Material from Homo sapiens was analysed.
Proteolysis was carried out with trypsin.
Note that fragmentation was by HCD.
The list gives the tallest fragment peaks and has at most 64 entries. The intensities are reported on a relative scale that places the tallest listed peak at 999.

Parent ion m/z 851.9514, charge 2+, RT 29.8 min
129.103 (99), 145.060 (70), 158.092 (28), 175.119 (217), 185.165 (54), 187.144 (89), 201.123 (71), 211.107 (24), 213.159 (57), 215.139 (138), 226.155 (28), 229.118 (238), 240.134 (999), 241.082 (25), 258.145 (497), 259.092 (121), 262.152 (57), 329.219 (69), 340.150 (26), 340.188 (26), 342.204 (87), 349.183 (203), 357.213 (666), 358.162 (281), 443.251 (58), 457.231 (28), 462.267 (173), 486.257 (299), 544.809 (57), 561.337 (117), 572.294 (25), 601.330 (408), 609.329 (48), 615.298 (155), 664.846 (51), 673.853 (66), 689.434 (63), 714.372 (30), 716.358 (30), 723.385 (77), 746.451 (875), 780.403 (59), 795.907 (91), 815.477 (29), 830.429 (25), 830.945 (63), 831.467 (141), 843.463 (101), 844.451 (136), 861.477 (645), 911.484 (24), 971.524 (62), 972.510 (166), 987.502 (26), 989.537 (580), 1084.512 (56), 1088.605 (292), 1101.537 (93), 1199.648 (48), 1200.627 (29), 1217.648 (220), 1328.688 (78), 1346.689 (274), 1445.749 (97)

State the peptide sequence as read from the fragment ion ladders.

The 2+ precursor at m/z 851.9514 corresponds to a neutral mass of 1701.888 Da.

For the y series, read from the C-terminus and start from water plus a proton (19.018):
y1 175.119: +156.101 = R
y2 262.152: +87.033 = S
y3 349.183: +87.031 = S
y4 462.267: +113.084 = L/I
y5 561.337: +99.070 = V
y6 689.434: +128.097 = K
y7 746.451: +57.017 = G
y8 861.477: +115.026 = D
y9 989.537: +128.060 = Q
y10 1088.605: +99.068 = V
y11 1217.648: +129.043 = E
y12 1346.689: +129.041 = E
y13 1445.749: +99.060 = V
Intact peptide (MH+) less the final y ion: 257.15 = a mass that would fit E + K, or R + T

Reading the b ions from the N-terminus, with a proton (1.007) as the start:
b(n) 145.060: +144.053 = a mass that would fit G + S
b(n) 258.145: +113.085 = L/I
b(n) 357.213: +99.068 = V
b(n) 486.257: +129.044 = E
b(n) 615.298: +129.041 = E
b(n) 714.372: +99.074 = V

These steps get as far as [144.053]LVEEVQDGKVLSSR, leaving the gaps open. L = Leu or Ile.

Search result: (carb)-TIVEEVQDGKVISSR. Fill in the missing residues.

(carb)-T accounts for the 144.053 gap (calc. 144.053).
Total: 1701.890 Da calculated, 1701.888 Da from the precursor.

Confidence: almost certain
Labelled peaks: b1 145.060, y1-NH3 158.092, y1 175.119, internal-IV-CO 185.165, internal-IS 201.123, internal-VE-H2O 211.107, internal-IV 213.159, internal-VE 229.118, b2-H2O 240.134, internal-EE-H2O 241.082, b2 258.145, internal-EE 259.092, y2 262.152, a3 329.219, internal-VEE-H2O 340.150, internal-IVE 342.204, y3 349.183, b3 357.213, internal-VEE 358.162, internal-VEEV 457.231, y4 462.267, b4 486.257, y10++ 544.809, y5 561.337, y11++ 609.329, b5 615.298, y12-H2O++ 664.846, y12++ 673.853, y6 689.434, b6 714.372, y13++ 723.385, y7 746.451, y8-H2O 843.463, y8-NH3 844.451, y8 861.477, y9-H2O 971.524, y9-NH3 972.510, y9 989.537, y10 1088.605, y11-H2O 1199.648, y11-NH3 1200.627, y11 1217.648, y12-H2O 1328.688, y12 1346.689, y13 1445.749